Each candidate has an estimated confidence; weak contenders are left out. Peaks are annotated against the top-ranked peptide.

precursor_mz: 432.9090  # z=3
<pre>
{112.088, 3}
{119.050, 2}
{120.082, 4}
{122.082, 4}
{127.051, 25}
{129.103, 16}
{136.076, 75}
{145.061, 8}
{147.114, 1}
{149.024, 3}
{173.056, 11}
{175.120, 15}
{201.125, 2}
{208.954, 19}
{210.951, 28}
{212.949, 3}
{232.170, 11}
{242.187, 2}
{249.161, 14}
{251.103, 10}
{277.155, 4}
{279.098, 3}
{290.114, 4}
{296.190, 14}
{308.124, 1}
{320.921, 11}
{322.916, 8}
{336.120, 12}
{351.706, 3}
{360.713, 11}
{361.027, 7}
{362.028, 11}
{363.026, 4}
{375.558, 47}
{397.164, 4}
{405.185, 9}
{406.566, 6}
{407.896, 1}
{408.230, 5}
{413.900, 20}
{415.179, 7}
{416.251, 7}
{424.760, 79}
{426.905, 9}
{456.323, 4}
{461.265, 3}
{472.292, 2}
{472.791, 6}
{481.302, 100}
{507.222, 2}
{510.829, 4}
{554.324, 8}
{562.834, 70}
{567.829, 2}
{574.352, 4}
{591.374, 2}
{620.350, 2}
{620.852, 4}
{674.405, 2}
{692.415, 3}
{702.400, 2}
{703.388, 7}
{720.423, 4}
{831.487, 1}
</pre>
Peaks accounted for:
- y1, 175.120
- y4, 591.374
- y4(2+), 296.190
- y5, 720.423
- y5(2+), 360.713
- y6(2+), 424.760
- y7(2+), 481.302
- y8(2+), 562.834
- y8(3+), 375.558
- y9(2+), 620.350
- y9(3+), 413.900
- b2, 173.056
- b3, 336.120
- y3-17, 461.265
- y4-17, 574.352
- y5-18, 702.400
- y5-17, 703.388
- y5-18(2+), 351.706
- y6-17, 831.487
- y6-17(2+), 416.251
- y7-18(2+), 472.292
- y7-17(2+), 472.791
- y8-17(2+), 554.324
- a2, 145.061
- a3, 308.124
- precursor-18(3+), 426.905
- internal LK, 242.187
- internal YL-28, 249.161
- internal DY-28, 251.103
- internal YL, 277.155
- internal DY, 279.098
- immonium R-17, 112.088
- immonium F, 120.082
- immonium Y, 136.076
Peptide: GDYLKELFRR
ID confidence: confident
Molecular formula: C59H93N17O16
Monoisotopic mass: 1295.6986 Da
Share of listed intensity explained: 72%
Backbone bonds with an ion: 7 of 9
From protein: mRNA-capping enzyme (RNGTT, O60942)
Position in protein: 167-176
Organism: Homo sapiens
Precursor neutral mass: 1295.705 Da
Residues whose order the peaks leave open: L7-R9

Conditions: Source species: Homo sapiens. Digested with trypsin. The experiment used HCD for fragmentation.